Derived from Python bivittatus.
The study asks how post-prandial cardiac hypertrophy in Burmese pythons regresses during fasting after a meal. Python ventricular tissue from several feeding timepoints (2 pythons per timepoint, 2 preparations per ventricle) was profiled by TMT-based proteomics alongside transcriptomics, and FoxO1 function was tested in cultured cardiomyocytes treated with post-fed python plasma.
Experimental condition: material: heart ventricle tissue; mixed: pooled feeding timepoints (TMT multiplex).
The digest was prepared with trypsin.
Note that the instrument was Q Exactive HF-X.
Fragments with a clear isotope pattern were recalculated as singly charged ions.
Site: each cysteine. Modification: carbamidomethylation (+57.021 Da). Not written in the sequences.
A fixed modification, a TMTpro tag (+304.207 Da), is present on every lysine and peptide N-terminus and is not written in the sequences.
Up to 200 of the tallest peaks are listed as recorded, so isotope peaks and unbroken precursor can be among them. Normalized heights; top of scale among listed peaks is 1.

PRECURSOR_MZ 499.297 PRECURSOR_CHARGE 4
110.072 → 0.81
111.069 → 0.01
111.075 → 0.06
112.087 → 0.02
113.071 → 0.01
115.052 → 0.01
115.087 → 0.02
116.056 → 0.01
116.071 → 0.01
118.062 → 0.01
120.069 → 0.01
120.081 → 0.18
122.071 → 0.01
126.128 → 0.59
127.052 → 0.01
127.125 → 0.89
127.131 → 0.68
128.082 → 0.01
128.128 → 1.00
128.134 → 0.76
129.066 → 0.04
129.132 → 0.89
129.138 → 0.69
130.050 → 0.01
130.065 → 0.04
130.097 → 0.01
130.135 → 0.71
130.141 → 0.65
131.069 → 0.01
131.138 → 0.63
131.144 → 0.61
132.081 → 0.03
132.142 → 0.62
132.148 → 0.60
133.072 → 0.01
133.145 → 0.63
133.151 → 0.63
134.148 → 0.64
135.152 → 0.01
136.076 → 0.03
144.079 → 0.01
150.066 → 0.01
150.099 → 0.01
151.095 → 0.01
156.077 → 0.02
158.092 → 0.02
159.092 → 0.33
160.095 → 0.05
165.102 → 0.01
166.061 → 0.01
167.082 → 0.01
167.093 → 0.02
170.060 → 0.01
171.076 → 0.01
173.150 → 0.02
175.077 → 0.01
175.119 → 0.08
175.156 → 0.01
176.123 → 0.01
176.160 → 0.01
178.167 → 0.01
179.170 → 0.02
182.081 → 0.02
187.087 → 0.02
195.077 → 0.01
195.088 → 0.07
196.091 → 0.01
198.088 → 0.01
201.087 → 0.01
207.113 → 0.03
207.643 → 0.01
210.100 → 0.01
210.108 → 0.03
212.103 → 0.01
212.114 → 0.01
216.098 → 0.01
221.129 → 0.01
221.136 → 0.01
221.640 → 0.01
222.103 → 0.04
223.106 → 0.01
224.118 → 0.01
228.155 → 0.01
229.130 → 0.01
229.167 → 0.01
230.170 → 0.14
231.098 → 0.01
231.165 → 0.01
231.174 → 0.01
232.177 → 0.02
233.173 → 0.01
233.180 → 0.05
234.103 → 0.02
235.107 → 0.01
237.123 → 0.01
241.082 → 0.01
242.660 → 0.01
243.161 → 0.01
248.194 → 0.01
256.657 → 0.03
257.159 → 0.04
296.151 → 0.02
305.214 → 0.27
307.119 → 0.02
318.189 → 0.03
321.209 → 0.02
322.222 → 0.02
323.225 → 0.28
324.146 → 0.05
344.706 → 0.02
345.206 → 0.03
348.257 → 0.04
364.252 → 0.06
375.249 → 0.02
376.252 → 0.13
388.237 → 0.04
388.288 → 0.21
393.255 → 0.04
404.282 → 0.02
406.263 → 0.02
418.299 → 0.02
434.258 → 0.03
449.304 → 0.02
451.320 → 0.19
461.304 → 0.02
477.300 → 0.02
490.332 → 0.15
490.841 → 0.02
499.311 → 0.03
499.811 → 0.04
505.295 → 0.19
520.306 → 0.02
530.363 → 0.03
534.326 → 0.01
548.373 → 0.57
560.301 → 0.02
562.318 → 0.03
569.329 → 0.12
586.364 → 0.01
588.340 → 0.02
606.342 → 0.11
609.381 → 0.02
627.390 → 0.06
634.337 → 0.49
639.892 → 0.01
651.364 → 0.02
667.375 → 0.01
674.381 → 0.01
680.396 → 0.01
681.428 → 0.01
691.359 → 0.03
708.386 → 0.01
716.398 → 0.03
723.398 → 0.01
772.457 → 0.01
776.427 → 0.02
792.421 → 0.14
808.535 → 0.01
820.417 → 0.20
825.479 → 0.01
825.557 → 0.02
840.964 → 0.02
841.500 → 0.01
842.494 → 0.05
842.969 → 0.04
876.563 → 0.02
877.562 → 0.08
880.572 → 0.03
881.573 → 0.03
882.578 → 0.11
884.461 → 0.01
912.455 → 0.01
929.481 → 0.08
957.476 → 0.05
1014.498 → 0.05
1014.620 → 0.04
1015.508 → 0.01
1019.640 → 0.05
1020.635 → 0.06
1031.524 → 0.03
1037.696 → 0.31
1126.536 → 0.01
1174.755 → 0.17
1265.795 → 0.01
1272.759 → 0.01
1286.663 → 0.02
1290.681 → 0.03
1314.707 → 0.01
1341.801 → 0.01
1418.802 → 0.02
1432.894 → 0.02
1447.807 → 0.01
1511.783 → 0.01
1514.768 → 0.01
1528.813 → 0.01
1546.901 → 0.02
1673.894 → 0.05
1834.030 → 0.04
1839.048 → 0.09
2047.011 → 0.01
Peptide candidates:
1. AEEWHGKPK, probability 0.99
Modifications: only the fixed ones
Monoisotopic mass: 1993.1567 Da
Intensity explained: 81%
Backbone bonds with an ion: 8 of 8
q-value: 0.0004
From protein: Interferon regulatory factor 2-binding protein 1 (IRF2BP1, A0A9F5INV0)
Organism: Python bivittatus
Order taken from the database: none
Annotation: y1 +K = 451.320, y2 +P = 548.373, y3²⁺ +K = 490.841, y4 +G = 1037.696, y5 +H = 1174.755, b1 +A = 376.252, b2 +E = 505.295, b3 +E = 634.337, b4 +W = 820.417, b5 +H = 957.476, b6 +G = 1014.498, y2-H2O = 530.363, a1 = 348.257, a2 = 477.300, a3 = 606.342, a4 = 792.421, a5 = 929.481, int(HG-CO) = 167.093, int(HG) = 195.088, int(WH-CO) = 296.151, int(WH) = 324.146, int(GK) = 490.332, int(HGK) = 627.390, immonium H = 110.072, immonium W = 159.092, tag ion = 305.214, reporter = 126.128, reporter = 127.125, reporter = 127.131, reporter = 128.128, reporter = 128.134, reporter = 129.132, reporter = 129.138, reporter = 130.135, reporter = 130.141, reporter = 131.138, reporter = 131.144, reporter = 132.142, reporter = 132.148, reporter = 133.145, reporter = 133.151, reporter = 134.148, reporter = 135.152, immonium H 13C = 111.075, immonium W 13C = 160.095, int(HG) 13C = 196.091, b6 13C = 1015.508